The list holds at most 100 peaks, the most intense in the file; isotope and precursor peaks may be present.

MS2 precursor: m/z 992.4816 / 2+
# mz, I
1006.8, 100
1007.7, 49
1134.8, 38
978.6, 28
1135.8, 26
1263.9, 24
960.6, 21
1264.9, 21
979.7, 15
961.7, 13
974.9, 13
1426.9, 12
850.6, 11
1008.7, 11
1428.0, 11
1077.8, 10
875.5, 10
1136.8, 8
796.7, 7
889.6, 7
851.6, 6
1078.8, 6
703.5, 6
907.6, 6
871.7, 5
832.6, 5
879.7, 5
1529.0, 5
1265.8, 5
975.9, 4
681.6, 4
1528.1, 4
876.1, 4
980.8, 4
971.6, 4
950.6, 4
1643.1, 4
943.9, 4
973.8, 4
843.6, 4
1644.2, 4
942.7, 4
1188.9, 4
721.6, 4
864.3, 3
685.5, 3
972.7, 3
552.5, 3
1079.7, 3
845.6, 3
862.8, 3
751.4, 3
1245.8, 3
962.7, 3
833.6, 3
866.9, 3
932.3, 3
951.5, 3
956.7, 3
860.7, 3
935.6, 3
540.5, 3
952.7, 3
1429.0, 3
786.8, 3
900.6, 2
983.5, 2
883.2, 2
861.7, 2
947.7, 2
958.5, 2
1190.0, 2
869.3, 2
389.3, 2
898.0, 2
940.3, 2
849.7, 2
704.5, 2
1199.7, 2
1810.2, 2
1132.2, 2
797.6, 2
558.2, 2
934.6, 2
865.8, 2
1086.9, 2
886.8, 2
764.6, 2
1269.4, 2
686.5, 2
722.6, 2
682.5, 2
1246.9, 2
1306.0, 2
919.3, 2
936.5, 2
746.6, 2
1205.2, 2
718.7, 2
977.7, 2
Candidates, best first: {"ELVDTYEGAPLDEYTLR": "99%"}
Modified residues: none; Error: +0.7 ppm; Intensity explained: 69%; Cleavages seen: 11 of 16; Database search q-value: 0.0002; Protein match: NAD(P)H-quinone oxidoreductase subunit M, chloroplastic (SELMODRAFT_125882, D8SVC3); Taxon: Selaginella moellendorffii; Stretches of unproven order: E1-L2, P10-L11, Y14-R17
Annotated peaks:
b5-H2O 540.5
y4 552.5
y5 681.6
y5 isotope 682.5
b6-H2O 703.5
b6 721.6
b6 isotope 722.6
y6 796.7
y6 isotope 797.6
b7-H2O 832.6
b7-H2O isotope 833.6
b7 850.6
b7 isotope 851.6
y15(2+) 871.7
b8-H2O 889.6
b8 907.6
b9-H2O 960.6
b9-H2O isotope 961.7
b9 978.6
b9 isotope 979.7
y8 1006.8
y8 isotope 1007.7
y9 1077.8
y9 isotope 1078.8
y10 1134.8
y10 isotope 1135.8
y11-H2O 1245.8
y11 1263.9
y11 isotope 1264.9
y12 1426.9
y12 isotope 1428.0
y13 1528.1
y13 isotope 1529.0
y14 1643.1
y14 isotope 1644.2

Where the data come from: Organism: Selaginella moellendorffii. Sample details: run type: fraction series; material: green tissue; extract: native protein extract, size exclusion chromatography; fraction: SEC fraction 06. The digestion used trypsin. Spectrometer: Orbitrap Fusion Lumos. Fragment tolerance: 0.5 m/z.